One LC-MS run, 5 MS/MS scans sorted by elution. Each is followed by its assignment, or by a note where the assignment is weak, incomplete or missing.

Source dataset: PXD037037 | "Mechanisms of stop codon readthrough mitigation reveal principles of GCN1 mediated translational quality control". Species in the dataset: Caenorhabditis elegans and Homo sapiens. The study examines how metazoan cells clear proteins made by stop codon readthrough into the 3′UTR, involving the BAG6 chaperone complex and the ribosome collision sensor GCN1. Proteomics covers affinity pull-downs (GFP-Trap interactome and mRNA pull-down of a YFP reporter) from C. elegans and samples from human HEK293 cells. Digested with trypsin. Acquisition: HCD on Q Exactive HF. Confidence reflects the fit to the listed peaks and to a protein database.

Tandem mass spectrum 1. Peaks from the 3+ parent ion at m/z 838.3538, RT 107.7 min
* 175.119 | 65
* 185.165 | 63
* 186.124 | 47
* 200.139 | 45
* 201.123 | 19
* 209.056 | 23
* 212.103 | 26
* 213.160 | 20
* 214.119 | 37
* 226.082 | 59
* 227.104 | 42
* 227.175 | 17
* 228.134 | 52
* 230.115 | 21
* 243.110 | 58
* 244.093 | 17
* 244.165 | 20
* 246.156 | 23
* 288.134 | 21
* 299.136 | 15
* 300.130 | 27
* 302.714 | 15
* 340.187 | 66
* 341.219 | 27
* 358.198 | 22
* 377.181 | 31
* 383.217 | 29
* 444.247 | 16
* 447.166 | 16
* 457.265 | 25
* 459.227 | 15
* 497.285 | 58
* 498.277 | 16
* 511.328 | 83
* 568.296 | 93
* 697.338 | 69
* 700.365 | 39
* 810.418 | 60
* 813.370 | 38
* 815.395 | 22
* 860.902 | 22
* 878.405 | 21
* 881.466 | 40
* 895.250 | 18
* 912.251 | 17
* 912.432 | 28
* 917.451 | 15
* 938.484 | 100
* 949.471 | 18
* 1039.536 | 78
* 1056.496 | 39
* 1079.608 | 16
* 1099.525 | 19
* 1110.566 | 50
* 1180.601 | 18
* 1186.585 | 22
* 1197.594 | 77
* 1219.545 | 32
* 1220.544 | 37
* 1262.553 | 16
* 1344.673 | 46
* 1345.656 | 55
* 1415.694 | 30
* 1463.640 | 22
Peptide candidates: no reliable match

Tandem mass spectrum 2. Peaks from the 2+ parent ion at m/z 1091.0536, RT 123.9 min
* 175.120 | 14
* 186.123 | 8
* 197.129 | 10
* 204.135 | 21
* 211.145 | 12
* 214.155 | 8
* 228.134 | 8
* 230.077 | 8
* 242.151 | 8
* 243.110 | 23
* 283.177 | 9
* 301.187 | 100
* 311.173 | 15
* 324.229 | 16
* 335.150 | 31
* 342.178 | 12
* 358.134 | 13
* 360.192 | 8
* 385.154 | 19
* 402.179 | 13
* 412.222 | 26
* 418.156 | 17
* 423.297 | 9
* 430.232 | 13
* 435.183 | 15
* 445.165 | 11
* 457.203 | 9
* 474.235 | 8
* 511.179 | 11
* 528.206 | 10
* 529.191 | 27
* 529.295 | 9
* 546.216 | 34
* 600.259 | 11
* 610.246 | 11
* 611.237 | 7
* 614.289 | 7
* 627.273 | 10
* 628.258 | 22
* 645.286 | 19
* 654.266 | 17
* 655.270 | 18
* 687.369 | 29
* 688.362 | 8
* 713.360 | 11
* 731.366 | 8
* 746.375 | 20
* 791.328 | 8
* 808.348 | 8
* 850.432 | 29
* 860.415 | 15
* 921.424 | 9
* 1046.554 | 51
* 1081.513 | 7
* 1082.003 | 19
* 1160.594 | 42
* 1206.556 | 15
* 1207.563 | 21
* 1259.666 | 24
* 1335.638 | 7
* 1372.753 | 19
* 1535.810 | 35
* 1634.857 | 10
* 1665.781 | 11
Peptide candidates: {"TSDNQVYLVNPVYGTVEPGK selected as M+1": "99%"}
Modified residues: none; Calculated monoisotopic mass: 2179.0797 Da
Ion assignments:
* 175.120 | 14 n/a
* 186.123 | 8 y2-H2O
* 197.129 | 10 int(PV)
* 204.135 | 21 y2
* 211.145 | 12 n/a
* 214.155 | 8 n/a
* 228.134 | 8 int(QV)
* 230.077 | 8 int(DN)
* 242.151 | 8 n/a
* 243.110 | 23 int(NQ)
* 283.177 | 9 y3-H2O
* 301.187 | 100 y3
* 311.173 | 15 int(VNP)
* 324.229 | 16 n/a
* 335.150 | 31 n/a
* 342.178 | 12 int(NQV)
* 358.134 | 13 int(DNQ)
* 360.192 | 8 int(PVY)
* 385.154 | 19 n/a
* 402.179 | 13 n/a
* 412.222 | 26 y4-H2O
* 418.156 | 17 b4
* 423.297 | 9 n/a
* 430.232 | 13 y4
* 435.183 | 15 n/a
* 445.165 | 11 int(SDNQ)
* 457.203 | 9 int(DNQV)
* 474.235 | 8 int(NPVY)
* 511.179 | 11 n/a
* 528.206 | 10 b5-H2O
* 529.191 | 27 b5-NH3
* 529.295 | 9 y5
* 546.216 | 34 b5
* 600.259 | 11 n/a
* 610.246 | 11 n/a
* 611.237 | 7 n/a
* 614.289 | 7 n/a
* 627.273 | 10 b6-H2O
* 628.258 | 22 b6-NH3
* 645.286 | 19 b6
* 654.266 | 17 n/a
* 655.270 | 18 n/a
* 687.369 | 29 y7
* 688.362 | 8 n/a
* 713.360 | 11 n/a
* 731.366 | 8 n/a
* 746.375 | 20 n/a
* 791.328 | 8 b7-NH3
* 808.348 | 8 b7
* 850.432 | 29 y8
* 860.415 | 15 n/a
* 921.424 | 9 b8
* 1046.554 | 51 y10
* 1081.513 | 7 n/a
* 1082.003 | 19 n/a
* 1160.594 | 42 y11
* 1206.556 | 15 n/a
* 1207.563 | 21 n/a
* 1259.666 | 24 y12
* 1335.638 | 7 n/a
* 1372.753 | 19 y13
* 1535.810 | 35 y14
* 1634.857 | 10 n/a
* 1665.781 | 11 n/a

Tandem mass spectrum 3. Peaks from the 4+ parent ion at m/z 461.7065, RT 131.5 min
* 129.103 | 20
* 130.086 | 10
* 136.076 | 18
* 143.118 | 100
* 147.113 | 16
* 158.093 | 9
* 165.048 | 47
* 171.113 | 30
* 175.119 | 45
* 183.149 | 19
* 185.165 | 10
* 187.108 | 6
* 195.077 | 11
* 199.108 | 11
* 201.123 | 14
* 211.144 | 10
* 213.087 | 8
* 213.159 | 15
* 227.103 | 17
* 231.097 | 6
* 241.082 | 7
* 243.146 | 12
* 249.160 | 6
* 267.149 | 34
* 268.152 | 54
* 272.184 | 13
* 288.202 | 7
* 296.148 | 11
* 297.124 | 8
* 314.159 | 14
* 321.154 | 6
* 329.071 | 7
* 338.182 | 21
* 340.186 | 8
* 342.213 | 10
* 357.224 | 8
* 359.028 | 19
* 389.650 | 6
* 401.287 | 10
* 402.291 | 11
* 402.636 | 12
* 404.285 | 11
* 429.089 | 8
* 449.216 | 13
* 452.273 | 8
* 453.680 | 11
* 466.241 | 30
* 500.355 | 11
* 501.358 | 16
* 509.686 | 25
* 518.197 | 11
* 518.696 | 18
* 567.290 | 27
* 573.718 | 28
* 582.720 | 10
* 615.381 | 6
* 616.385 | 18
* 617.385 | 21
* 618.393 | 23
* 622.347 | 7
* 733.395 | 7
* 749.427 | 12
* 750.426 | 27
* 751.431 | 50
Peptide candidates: {"EEPLEADVDQLTQYR with a calcium ion in place of two protons (+37.947 Da); the site is not settled": "40%", "other": "60%"}
Ion assignments:
* 129.103 | 20 n/a
* 130.086 | 10 n/a
* 136.076 | 18 immonium Y
* 143.118 | 100 n/a
* 147.113 | 16 n/a
* 158.093 | 9 y1-NH3
* 165.048 | 47 n/a
* 171.113 | 30 n/a
* 175.119 | 45 y1
* 183.149 | 19 n/a
* 185.165 | 10 n/a
* 187.108 | 6 n/a
* 195.077 | 11 n/a
* 199.108 | 11 n/a
* 201.123 | 14 n/a
* 211.144 | 10 n/a
* 213.087 | 8 n/a
* 213.159 | 15 n/a
* 227.103 | 17 n/a
* 231.097 | 6 a2
* 241.082 | 7 b2-H2O
* 243.146 | 12 n/a
* 249.160 | 6 n/a
* 267.149 | 34 n/a
* 268.152 | 54 n/a
* 272.184 | 13 n/a
* 288.202 | 7 n/a
* 296.148 | 11 n/a
* 297.124 | 8 n/a
* 314.159 | 14 n/a
* 321.154 | 6 y2-NH3
* 329.071 | 7 n/a
* 338.182 | 21 y2
* 340.186 | 8 n/a
* 342.213 | 10 n/a
* 357.224 | 8 n/a
* 359.028 | 19 n/a
* 389.650 | 6 n/a
* 401.287 | 10 n/a
* 402.291 | 11 n/a
* 402.636 | 12 n/a
* 404.285 | 11 n/a
* 429.089 | 8 n/a
* 449.216 | 13 y3-NH3
* 452.273 | 8 n/a
* 453.680 | 11 n/a
* 466.241 | 30 y3
* 500.355 | 11 n/a
* 501.358 | 16 n/a
* 509.686 | 25 n/a
* 518.197 | 11 n/a
* 518.696 | 18 n/a
* 567.290 | 27 y4
* 573.718 | 28 n/a
* 582.720 | 10 n/a
* 615.381 | 6 n/a
* 616.385 | 18 n/a
* 617.385 | 21 n/a
* 618.393 | 23 n/a
* 622.347 | 7 n/a
* 733.395 | 7 n/a
* 749.427 | 12 n/a
* 750.426 | 27 n/a
* 751.431 | 50 n/a

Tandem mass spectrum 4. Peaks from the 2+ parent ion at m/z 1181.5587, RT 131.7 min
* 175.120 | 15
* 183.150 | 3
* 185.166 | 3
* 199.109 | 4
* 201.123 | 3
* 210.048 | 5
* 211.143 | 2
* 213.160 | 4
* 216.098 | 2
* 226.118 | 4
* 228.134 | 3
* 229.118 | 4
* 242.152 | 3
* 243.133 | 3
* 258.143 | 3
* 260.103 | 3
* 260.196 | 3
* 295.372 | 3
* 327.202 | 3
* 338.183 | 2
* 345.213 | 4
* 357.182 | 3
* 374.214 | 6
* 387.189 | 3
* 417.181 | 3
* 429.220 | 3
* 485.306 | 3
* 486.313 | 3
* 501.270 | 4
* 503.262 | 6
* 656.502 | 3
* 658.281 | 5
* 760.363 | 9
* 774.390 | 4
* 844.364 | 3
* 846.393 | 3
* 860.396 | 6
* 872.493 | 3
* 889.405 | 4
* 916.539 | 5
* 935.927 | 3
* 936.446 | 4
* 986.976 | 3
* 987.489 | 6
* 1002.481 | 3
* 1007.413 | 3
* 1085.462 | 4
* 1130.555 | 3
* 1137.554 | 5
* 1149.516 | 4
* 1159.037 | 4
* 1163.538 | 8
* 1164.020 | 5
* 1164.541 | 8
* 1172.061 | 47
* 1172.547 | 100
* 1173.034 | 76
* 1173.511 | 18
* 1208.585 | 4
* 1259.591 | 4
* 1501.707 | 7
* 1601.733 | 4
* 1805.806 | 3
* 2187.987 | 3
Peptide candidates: {"QMETVRDLEEQLEQEEQAR selected as M+1": "99%"}
Modified residues: none; Calculated monoisotopic mass: 2360.0914 Da
Ion assignments:
* 175.120 | 15 y1
* 183.150 | 3 n/a
* 185.166 | 3 n/a
* 199.109 | 4 n/a
* 201.123 | 3 int(TV)
* 210.048 | 5 n/a
* 211.143 | 2 n/a
* 213.160 | 4 n/a
* 216.098 | 2 n/a
* 226.118 | 4 n/a
* 228.134 | 3 n/a
* 229.118 | 4 int(DL)
* 242.152 | 3 int(QL)
* 243.133 | 3 int(LE)
* 258.143 | 3 n/a
* 260.103 | 3 b2
* 260.196 | 3 n/a
* 295.372 | 3 n/a
* 327.202 | 3 n/a
* 338.183 | 2 n/a
* 345.213 | 4 n/a
* 357.182 | 3 y3-NH3
* 374.214 | 6 y3
* 387.189 | 3 n/a
* 417.181 | 3 n/a
* 429.220 | 3 n/a
* 485.306 | 3 n/a
* 486.313 | 3 n/a
* 501.270 | 4 n/a
* 503.262 | 6 y4
* 656.502 | 3 n/a
* 658.281 | 5 n/a
* 760.363 | 9 y6
* 774.390 | 4 n/a
* 844.364 | 3 n/a
* 846.393 | 3 n/a
* 860.396 | 6 b7
* 872.493 | 3 n/a
* 889.405 | 4 y7
* 916.539 | 5 n/a
* 935.927 | 3 n/a
* 936.446 | 4 y15++
* 986.976 | 3 y16++
* 987.489 | 6 n/a
* 1002.481 | 3 y8
* 1007.413 | 3 n/a
* 1085.462 | 4 n/a
* 1130.555 | 3 y9
* 1137.554 | 5 n/a
* 1149.516 | 4 n/a
* 1159.037 | 4 n/a
* 1163.538 | 8 n/a
* 1164.020 | 5 n/a
* 1164.541 | 8 n/a
* 1172.061 | 47 prec-H2O++
* 1172.547 | 100 prec-NH3++
* 1173.034 | 76 n/a
* 1173.511 | 18 n/a
* 1208.585 | 4 n/a
* 1259.591 | 4 y10
* 1501.707 | 7 y12
* 1601.733 | 4 b13
* 1805.806 | 3 n/a
* 2187.987 | 3 n/a

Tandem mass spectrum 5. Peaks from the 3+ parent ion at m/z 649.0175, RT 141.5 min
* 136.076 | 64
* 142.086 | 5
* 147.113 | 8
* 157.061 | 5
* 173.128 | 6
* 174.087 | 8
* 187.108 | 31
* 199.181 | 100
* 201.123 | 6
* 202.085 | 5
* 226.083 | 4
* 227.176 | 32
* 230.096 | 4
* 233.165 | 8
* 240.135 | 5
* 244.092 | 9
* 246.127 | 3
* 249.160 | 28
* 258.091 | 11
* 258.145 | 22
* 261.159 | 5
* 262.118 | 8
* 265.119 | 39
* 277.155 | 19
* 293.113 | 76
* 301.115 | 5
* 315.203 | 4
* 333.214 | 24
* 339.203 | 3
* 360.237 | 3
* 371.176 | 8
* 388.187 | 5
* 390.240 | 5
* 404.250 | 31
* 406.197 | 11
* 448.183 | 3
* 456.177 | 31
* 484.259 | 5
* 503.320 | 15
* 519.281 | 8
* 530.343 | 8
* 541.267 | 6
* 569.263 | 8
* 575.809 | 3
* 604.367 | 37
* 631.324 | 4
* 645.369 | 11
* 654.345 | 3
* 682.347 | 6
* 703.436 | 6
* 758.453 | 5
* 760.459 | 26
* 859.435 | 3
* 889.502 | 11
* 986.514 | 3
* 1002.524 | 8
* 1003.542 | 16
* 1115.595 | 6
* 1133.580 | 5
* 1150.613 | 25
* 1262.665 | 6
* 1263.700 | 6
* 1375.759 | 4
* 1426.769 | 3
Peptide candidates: {"LIYEYLFNEGVTVAK[Carboxymethyl]K": "70%", "other": "30%"}
Ion assignments:
* 136.076 | 64 immonium Y
* 142.086 | 5 n/a
* 147.113 | 8 y1
* 157.061 | 5 n/a
* 173.128 | 6 int(VT-CO)
* 174.087 | 8 n/a
* 187.108 | 31 n/a
* 199.181 | 100 a2
* 201.123 | 6 int(VT)
* 202.085 | 5 n/a
* 226.083 | 4 int(NE-H2O)
* 227.176 | 32 b2
* 230.096 | 4 n/a
* 233.165 | 8 int(LF-CO)
* 240.135 | 5 n/a
* 244.092 | 9 int(NE)
* 246.127 | 3 n/a
* 249.160 | 28 int(IY-CO)
* 258.091 | 11 n/a
* 258.145 | 22 int(AK[Carboxymethyl])
* 261.159 | 5 int(LF)
* 262.118 | 8 int(FN)
* 265.119 | 39 int(YE-CO)
* 277.155 | 19 int(IY)
* 293.113 | 76 int(YE)
* 301.115 | 5 int(NEG)
* 315.203 | 4 y2-H2O
* 333.214 | 24 y2
* 339.203 | 3 n/a
* 360.237 | 3 n/a
* 371.176 | 8 n/a
* 388.187 | 5 int(IYE-H2O)
* 390.240 | 5 b3
* 404.250 | 31 y3
* 406.197 | 11 int(IYE)
* 448.183 | 3 int(FNEG)
* 456.177 | 31 int(YEY)
* 484.259 | 5 n/a
* 503.320 | 15 y4
* 519.281 | 8 b4
* 530.343 | 8 n/a
* 541.267 | 6 n/a
* 569.263 | 8 int(IYEY)
* 575.809 | 3 y10++
* 604.367 | 37 y5
* 631.324 | 4 n/a
* 645.369 | 11 n/a
* 654.345 | 3 n/a
* 682.347 | 6 b5
* 703.436 | 6 y6
* 758.453 | 5 n/a
* 760.459 | 26 y7
* 859.435 | 3 n/a
* 889.502 | 11 y8
* 986.514 | 3 y9-NH3
* 1002.524 | 8 n/a
* 1003.542 | 16 y9
* 1115.595 | 6 n/a
* 1133.580 | 5 y10-NH3
* 1150.613 | 25 y10
* 1262.665 | 6 n/a
* 1263.700 | 6 y11
* 1375.759 | 4 n/a
* 1426.769 | 3 y12